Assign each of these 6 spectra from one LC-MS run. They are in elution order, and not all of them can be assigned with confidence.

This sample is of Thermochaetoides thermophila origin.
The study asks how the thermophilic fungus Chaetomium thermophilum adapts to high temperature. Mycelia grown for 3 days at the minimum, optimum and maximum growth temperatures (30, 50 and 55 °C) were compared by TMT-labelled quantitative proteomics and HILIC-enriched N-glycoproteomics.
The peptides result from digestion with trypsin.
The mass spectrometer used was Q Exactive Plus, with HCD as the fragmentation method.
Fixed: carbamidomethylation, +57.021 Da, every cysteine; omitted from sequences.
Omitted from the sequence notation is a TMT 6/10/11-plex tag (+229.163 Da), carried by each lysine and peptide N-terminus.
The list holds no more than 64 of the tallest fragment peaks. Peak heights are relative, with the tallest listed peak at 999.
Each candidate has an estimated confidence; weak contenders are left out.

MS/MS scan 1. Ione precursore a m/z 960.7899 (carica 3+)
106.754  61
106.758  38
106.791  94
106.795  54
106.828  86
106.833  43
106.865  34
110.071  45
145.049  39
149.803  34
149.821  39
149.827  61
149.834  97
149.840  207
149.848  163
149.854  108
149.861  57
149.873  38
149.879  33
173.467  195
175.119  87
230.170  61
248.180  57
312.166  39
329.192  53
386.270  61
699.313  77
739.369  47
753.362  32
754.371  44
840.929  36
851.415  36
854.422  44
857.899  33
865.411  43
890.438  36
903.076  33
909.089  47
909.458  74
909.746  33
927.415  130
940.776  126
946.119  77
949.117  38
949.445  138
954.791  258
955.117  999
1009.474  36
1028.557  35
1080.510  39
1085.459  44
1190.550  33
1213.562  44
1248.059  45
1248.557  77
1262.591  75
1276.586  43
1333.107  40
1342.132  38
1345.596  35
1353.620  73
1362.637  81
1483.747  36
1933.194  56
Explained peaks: 175.119 [y1 +R]; 329.192 [y3 +PG]; 1009.474 [y9]; 1080.510 [y10 +A]; 927.415 [y17^2]; 1248.059 [y22^2]; 386.270 [b1 +R]; 753.362 [b10^2]; 865.411 [b12^2 +SH]; 1276.586 [b20^2]; 1353.620 [b22^2 +PG]; 312.166 [y3-NH3]; 954.791 [prec-H2O^3]; 955.117 [prec-NH3^3]; 110.071 [H immonium]; 230.170 [intact tag]; 1248.557 [y22^2 M+1]
ID: RQQQQEAQQESHAAYSTSNQPGR plus a sodium ion in place of a proton (+21.982 Da), site not determined
Assignment confidence: low, 40%
Other candidates: none

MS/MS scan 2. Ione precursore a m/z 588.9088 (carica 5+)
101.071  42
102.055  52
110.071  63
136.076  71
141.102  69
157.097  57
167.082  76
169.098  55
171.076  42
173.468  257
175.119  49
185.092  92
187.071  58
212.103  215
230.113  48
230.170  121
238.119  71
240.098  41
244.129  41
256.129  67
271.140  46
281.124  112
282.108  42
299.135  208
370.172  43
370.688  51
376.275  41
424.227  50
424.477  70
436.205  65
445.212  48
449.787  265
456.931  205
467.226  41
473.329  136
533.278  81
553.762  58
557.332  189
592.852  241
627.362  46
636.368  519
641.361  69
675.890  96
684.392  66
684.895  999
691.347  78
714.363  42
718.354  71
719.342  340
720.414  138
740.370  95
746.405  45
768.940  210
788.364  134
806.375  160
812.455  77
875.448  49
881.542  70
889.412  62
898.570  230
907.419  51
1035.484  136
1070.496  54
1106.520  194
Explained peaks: 376.275 [y1 +K]; 473.329 [y2 +P]; 898.570 [y6]; 449.787 [y6^2]; 557.332 [y8^2 +SQ]; 592.852 [y9^2 +A]; 636.368 [y10^2 +S]; 684.895 [y11^2 +P]; 456.931 [y11^3]; 720.414 [y12^2 +A]; 768.940 [y13^2 +P]; 812.455 [y14^2 +S]; 533.278 [b3 +Q[Deamidated]SS]; 719.342 [b5 +GE]; 806.375 [b6 +S]; 907.419 [b7 +T]; 1035.484 [b8 +Q]; 1106.520 [b9 +A]; 881.542 [y6-NH3]; 627.362 [y10-H2O^2]; 675.890 [y11-H2O^2]; 788.364 [b6-H2O]; 889.412 [b7-H2O]; 691.347 [a5]; 141.102 [AP-CO internal]; 157.097 [SP-CO internal]; 167.082 [SP-H2O internal]; 169.098 [AP internal]; 185.092 [SP internal]; 187.071 [GE internal]; 212.103 [PN internal]; 230.113 [TQ internal]; 238.119 [SPA-H2O internal]; 256.129 [SPA internal]; 281.124 [PNS-H2O internal]; 299.135 [PNS internal]; 370.172 [APNS internal]; 467.226 [PNSPA internal]; 101.071 [Q immonium]; 102.055 [E immonium]; 230.170 [intact tag]
ID: Q[Deamidated]SSGESTQAPNSPAPSASQPATRPK
Assignment confidence: high, 98%
Other candidates: none
Calculated mass: 2939.4990 Da
Precursor error: +2.9 ppm
Organism: Chaetomium thermophilum

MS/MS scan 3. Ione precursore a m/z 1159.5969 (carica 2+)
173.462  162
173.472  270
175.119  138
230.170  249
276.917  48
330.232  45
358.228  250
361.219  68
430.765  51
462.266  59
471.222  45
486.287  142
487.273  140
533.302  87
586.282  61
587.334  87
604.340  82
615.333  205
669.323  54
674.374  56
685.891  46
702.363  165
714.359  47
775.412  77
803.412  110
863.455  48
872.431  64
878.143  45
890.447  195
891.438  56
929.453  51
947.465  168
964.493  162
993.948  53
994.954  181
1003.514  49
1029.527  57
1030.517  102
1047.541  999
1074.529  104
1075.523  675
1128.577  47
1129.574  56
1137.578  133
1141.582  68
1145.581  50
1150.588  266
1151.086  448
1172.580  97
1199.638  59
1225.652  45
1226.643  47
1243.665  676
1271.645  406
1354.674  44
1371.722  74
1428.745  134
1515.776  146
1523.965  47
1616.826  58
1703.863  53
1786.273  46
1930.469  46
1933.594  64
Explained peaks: 175.119 [y1 +R]; 361.219 [y3 +VS]; 462.266 [y4 +T]; 533.302 [y5 +A]; 604.340 [y6 +A]; 863.455 [y9 +GTT]; 1047.541 [y11 +PS]; 1243.665 [y13 +PV]; 1371.722 [y14 +Q]; 1428.745 [y15 +G]; 1515.776 [y16 +S]; 1616.826 [y17 +T]; 1703.863 [y18 +S]; 358.228 [b1 +Q]; 486.287 [b2 +Q]; 615.333 [b3 +Q[Deamidated]]; 702.363 [b4 +S]; 803.412 [b5 +T]; 890.447 [b6 +S]; 947.465 [b7 +G]; 1075.523 [b8 +Q]; 1172.580 [b9 +P]; 1271.645 [b10 +V]; 1029.527 [y11-H2O]; 1030.517 [y11-NH3]; 1129.574 [y12-NH3]; 1225.652 [y13-H2O]; 1226.643 [y13-NH3]; 872.431 [b6-H2O]; 929.453 [b7-H2O]; 330.232 [a1]; 587.334 [a3]; 775.412 [a5]; 1150.588 [prec-H2O^2]; 1151.086 [prec-NH3^2]; 230.170 [intact tag]
ID: QQQ[Deamidated]STSGQPVPSGTTAATVSR
Assignment confidence: low, 50%
Other candidates: QQ[Deamidated]QSTSGQPVPSGTTAATVSR [low, 45%]
The peaks do not settle the modification site.
Organism: Chaetomium thermophilum

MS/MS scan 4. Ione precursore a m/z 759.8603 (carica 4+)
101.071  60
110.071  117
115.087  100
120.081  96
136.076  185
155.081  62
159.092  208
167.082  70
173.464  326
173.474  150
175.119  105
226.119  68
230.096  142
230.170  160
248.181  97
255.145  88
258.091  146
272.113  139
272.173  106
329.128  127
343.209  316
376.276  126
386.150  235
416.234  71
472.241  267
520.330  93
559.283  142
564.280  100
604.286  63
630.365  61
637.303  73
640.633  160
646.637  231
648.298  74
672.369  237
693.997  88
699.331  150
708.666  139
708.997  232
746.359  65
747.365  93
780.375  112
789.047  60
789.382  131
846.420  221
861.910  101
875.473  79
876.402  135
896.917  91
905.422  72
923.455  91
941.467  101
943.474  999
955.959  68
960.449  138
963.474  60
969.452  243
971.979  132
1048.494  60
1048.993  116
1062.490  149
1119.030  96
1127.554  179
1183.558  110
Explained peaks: 376.276 [y1 +K]; 520.330 [y3 +GS]; 923.455 [y16^2]; 971.979 [y17^2 +P]; 648.298 [b4]; 747.365 [b5 +V]; 876.402 [b6 +E]; 963.474 [y17-NH3^2]; 101.071 [Q immonium]; 230.170 [intact tag]
ID: NSCGVEMSPSTLTGQDTTGINDGSK, carrying a sodium ion in place of a proton (+21.982 Da) at an undetermined site
Assignment confidence: low, 40%
Other candidates: none

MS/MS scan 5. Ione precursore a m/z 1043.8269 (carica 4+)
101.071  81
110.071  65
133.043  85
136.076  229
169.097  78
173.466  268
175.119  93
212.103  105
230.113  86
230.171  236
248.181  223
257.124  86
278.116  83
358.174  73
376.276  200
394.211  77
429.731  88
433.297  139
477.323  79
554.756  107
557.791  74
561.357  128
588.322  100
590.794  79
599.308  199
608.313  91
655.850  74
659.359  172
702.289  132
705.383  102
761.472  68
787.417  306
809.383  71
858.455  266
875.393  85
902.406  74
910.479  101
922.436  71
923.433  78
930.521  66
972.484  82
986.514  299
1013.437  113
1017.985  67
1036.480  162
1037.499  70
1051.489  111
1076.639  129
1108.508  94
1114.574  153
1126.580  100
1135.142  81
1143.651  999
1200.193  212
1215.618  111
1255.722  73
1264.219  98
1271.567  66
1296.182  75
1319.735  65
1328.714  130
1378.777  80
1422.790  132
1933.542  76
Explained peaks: 376.276 [y1 +K]; 433.297 [y2 +G]; 561.357 [y3 +Q]; 761.472 [y5 +SL]; 1076.639 [y8 +PAF]; 1143.651 [y19^2]; 1200.193 [y20^2 +I]; 1264.219 [y21^2 +Q]; 1378.777 [y23^2 +TQ]; 588.322 [b3 +TEQ]; 659.359 [b4 +A]; 787.417 [b5 +Q]; 858.455 [b6 +A]; 986.514 [b7 +Q]; 1114.574 [b8 +Q]; 1215.618 [b9 +T]; 1328.714 [b10 +L]; 1135.142 [y19-NH3^2]; 1255.722 [y21-NH3^2]; 1319.735 [y22-NH3^2]; 169.097 [PA internal]; 212.103 [QT-H2O internal]; 230.113 [QT internal]; 257.124 [QQ internal]; 358.174 [QQT internal]; 705.383 [PSQVHR internal]; 101.071 [Q immonium]; 110.071 [H immonium]; 230.171 [intact tag]
ID: TEQAQAQQTLSTQQIPSQVHRPPPTLPAFSLQGK via the M+1 peak
Assignment confidence: fairly high, 95%
Other candidates: none
Calculated mass: 4170.2591 Da
Organism: Chaetomium thermophilum

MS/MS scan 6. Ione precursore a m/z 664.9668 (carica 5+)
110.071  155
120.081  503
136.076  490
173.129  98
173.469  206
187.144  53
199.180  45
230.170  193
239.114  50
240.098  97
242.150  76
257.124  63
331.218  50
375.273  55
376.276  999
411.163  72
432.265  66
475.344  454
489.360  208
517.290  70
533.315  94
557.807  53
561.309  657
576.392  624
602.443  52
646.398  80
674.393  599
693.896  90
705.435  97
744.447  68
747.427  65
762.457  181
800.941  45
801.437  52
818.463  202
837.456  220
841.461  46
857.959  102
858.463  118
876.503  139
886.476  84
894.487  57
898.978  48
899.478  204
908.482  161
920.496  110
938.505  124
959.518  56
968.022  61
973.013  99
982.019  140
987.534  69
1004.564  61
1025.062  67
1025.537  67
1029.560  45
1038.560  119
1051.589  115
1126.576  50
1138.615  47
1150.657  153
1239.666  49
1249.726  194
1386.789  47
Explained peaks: 376.276 [y1 +K]; 475.344 [y2 +V]; 576.392 [y3 +T]; 705.435 [y4 +E]; 762.457 [y5 +G]; 876.503 [y6 +N]; 1004.564 [y7 +Q]; 331.218 [b1 +T]; 432.265 [b2 +T]; 561.309 [b3 +E]; 674.393 [b4 +L]; 837.456 [b5 +Y]; 938.505 [b6 +T]; 1051.589 [b7 +L]; 1150.657 [b8 +V]; 1249.726 [b9 +V]; 1386.789 [b10 +H]; 693.896 [b10^2]; 744.447 [y5-H2O]; 987.534 [y7-NH3]; 557.807 [y8-H2O^2]; 920.496 [b6-H2O]; 533.315 [a3]; 646.398 [a4]; 242.150 [IQ internal]; 257.124 [QQ internal]; 110.071 [H immonium]; 120.081 [F immonium]; 136.076 [Y immonium]; 230.170 [intact tag]
ID: TTELYTLVVHPNN[Deamidated]TFLIQQNGETVK via the M+2 peak
Assignment confidence: low, 40%
Other candidates: TTELYTLVVHPN[Deamidated]NTFLIQQNGETVK via the M+2 peak [very low, 30%]; TTELYTLVVHPNNTFLIQQNGETVK via the M+3 peak [very low, 15%]; TTELYTLVVHPNNTFLIQ[Deamidated]QNGETVK via the M+2 peak [very low, 5%]
The extra dalton could be deamidation or an isotope peak.
Organism: Chaetomium thermophilum